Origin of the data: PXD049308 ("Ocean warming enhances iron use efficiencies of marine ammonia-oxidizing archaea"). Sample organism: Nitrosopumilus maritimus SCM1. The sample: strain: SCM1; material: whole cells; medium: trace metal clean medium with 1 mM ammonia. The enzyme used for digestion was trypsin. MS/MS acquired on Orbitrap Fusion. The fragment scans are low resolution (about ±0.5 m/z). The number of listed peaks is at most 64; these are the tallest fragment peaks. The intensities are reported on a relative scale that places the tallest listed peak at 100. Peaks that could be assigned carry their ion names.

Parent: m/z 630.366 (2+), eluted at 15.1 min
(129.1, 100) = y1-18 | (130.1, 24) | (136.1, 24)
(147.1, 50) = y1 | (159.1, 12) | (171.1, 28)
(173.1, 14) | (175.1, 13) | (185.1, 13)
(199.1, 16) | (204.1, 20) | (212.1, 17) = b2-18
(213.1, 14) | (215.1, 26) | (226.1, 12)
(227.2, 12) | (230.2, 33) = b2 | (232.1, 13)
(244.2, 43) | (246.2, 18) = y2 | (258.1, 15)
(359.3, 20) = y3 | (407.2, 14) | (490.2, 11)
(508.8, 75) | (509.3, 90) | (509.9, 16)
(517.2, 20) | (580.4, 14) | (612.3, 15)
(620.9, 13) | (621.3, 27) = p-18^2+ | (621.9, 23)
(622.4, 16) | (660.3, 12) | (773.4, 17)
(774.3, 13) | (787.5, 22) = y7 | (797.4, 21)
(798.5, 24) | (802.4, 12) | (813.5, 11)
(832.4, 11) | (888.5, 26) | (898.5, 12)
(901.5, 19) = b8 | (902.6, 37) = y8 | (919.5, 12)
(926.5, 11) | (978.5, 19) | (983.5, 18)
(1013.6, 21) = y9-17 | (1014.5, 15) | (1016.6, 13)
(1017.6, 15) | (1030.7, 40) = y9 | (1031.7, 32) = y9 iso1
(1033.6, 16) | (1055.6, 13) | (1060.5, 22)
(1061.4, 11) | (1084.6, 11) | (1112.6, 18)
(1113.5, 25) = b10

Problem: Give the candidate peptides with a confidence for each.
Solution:
1. TKQDSDLIIVK [99%]

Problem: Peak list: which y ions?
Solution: y1, y2, y3, y7, y8 and y9.

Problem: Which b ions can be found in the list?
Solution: b2, b8 and b10.